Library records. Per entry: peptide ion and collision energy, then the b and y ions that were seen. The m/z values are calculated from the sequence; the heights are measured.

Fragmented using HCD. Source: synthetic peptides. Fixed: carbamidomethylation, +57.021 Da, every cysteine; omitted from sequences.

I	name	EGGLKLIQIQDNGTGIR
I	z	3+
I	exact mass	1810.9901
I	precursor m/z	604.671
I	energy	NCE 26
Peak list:
	175.119	6 = y1
	187.071	1 = b2
	244.093	7 = b3
	288.203	2 = y2
	309.172	1 = y6^2
	345.224	10 = y3
	357.177	6 = b4
	420.253	13 = b8^2
	430.715	13 = y8^2
	446.272	7 = y4
	476.795	3 = b9^2
	487.257	10 = y9^2
	503.294	28 = y5
	551.286	3 = y10^2
	598.356	7 = b6
	617.337	34 = y6
	655.359	1 = b12^2
	683.870	2 = b13^2
	711.440	16 = b7
	728.418	4 = y13^2
	732.363	100 = y7
	813.470	4 = y15^2
	839.499	46 = b8
	841.981	3 = y16^2
	860.422	67 = y8
	952.583	15 = b9
	973.506	22 = y9
	1080.641	2 = b10

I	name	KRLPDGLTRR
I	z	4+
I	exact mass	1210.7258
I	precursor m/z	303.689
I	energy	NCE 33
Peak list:
	166.114	2 = y2^2
	175.119	100 = y1
	216.638	5 = y3^2
	273.180	3 = y4^2
	285.203	6 = b2
	301.690	87 = y5^2
	331.220	4 = y2
	359.204	25 = y6^2
	361.884	8 = y9^3
	407.730	15 = y7^2
	432.268	3 = y3
	464.272	5 = y8^2
	602.373	3 = y5

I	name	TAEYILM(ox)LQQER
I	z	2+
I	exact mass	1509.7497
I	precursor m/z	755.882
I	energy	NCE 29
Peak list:
	173.092	46 = b2
	175.119	15 = y1
	302.135	69 = b3
	304.162	12 = y2
	410.703	1 = y6^2
	432.220	26 = y3
	465.198	37 = b4
	467.245	7 = y7^2
	523.787	4 = y8^2
	560.279	44 = y4
	578.282	14 = b5
	605.318	3 = y9^2
	669.840	1 = y10^2
	673.363	46 = y5
	691.366	5 = b6
	820.398	56 = y6
	838.401	5 = b7
	933.482	100 = y7
	951.486	2 = b8
	1046.566	39 = y8
	1079.544	1 = b9
	1209.630	21 = y9
	1338.672	9 = y10
	1409.709	1 = y11

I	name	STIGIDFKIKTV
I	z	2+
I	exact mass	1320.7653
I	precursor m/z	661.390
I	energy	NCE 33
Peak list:
	118.086	7 = y1
	189.087	72 = b2
	219.134	55 = y2
	302.171	8 = b3
	347.229	33 = y3
	359.193	55 = b4
	425.755	5 = y7^2
	460.313	15 = y4
	472.277	8 = b5
	482.297	7 = y8^2
	510.808	27 = y9^2
	567.350	26 = y10^2
	587.304	10 = b6
	588.408	20 = y5
	617.874	4 = y11^2
	735.476	34 = y6
	850.503	69 = y7
	862.467	5 = b8
	963.587	20 = y8
	975.551	25 = b9
	1020.609	100 = y9
	1103.646	9 = b10
	1133.693	26 = y10

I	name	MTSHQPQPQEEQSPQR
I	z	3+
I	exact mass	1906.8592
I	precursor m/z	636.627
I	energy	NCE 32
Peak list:
	175.119	47 = y1
	303.178	26 = y2
	400.230	30 = y3
	454.208	27 = b8^2
	457.186	22 = b4
	487.262	53 = y4
	549.762	60 = y9^2
	585.245	70 = b5
	615.321	47 = y5
	744.363	47 = y6
	810.356	93 = b7
	873.406	100 = y7
	1098.517	63 = y9

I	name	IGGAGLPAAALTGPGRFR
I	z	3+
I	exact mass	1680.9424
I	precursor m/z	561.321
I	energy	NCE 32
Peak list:
	171.113	9 = b2
	175.119	3 = y1
	228.134	10 = b3
	299.171	3 = b4
	322.187	1 = y2
	356.193	10 = b5
	395.720	1 = y7^2
	452.262	1 = y8^2
	469.277	2 = b6
	487.780	1 = y9^2
	523.299	3 = y10^2
	558.817	3 = y11^2
	607.344	100 = y12^2
	632.363	1 = y5
	663.886	7 = y13^2
	689.384	2 = y6
	692.396	33 = y14^2
	727.915	8 = y15^2
	756.426	34 = y16^2
	784.936	99 = y17^2
	790.432	3 = y7
	903.516	1 = y8
	974.553	2 = y9
	1045.590	1 = y10
	1116.627	1 = y11
	1213.680	2 = y12

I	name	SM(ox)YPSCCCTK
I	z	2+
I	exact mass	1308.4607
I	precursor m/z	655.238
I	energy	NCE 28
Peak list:
	235.075	55 = b2
	398.138	16 = b3
	456.672	11 = y7^2
	538.204	17 = y8^2
	568.222	4 = y4
	728.252	4 = y5
	815.284	10 = y6
	912.337	100 = y7
	1075.401	47 = y8